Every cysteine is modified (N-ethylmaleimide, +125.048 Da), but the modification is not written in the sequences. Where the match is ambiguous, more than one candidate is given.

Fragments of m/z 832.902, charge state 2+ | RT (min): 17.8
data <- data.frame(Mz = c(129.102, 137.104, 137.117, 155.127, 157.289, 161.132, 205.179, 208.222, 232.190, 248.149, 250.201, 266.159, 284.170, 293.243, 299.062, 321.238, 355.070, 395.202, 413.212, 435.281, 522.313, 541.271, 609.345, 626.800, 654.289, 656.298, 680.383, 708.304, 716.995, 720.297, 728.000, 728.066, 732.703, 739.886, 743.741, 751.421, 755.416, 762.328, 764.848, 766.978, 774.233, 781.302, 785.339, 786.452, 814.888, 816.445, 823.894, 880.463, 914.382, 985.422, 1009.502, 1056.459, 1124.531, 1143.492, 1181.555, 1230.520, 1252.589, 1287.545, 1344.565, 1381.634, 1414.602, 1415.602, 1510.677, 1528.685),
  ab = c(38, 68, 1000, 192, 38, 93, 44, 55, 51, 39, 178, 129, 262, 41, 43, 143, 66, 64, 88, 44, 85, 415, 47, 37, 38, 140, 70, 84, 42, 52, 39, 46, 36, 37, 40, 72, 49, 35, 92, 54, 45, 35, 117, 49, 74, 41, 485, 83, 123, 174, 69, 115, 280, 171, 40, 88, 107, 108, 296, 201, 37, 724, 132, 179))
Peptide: K(+8)IAGGSSAAEEDGAEEK(+8)
Probability: 0.99
Other candidates: none
PTMs: a heavy SILAC label on K1 and a heavy SILAC label on K17 | Theoretical neutral mass: 1663.7872 Da | Bond coverage: 16 of 16 | Taxon: Drosophila melanogaster | Neutral mass: 1663.789 Da
What each peak is: y1-H2O (137.117) | y15 (1415.602) | prec-H2O^2 (823.894) | y5 (541.271) | y14 (1344.565) | b12 (1124.531) | y2 (284.170) | b15 (1381.634) | y1 (155.127) | y16 (1528.685) | b2 (250.201) | y9 (985.422) | y11 (1143.492) | b3 (321.238) | y6 (656.298) | b16 (1510.677) | y2-H2O (266.159) | y8 (914.382) | y7 (785.339) | y10 (1056.459) | y13 (1287.545) | b14 (1252.589) | y16^2 (764.848) | y12 (1230.520) | y3 (413.212) | b6 (522.313) | y15^2 (708.304) | b10 (880.463) | b9 (751.421) | b8 (680.383) | b11 (1009.502) | y3-H2O (395.202) | b2-H2O (232.190) | b7 (609.345) | b5 (435.281) | a3 (293.243) | b13 (1181.555) | b14^2 (626.800)

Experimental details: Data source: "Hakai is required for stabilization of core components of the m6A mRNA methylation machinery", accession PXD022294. The specimen is from Drosophila melanogaster. Experimental condition: strain: S2R+; material: cells; silac mix: Hakai knockdown (heavy) vs lacZ control knockdown (light), forward. Peptides were generated by digestion with trypsin. Run on Q Exactive Plus, fragmented with HCD.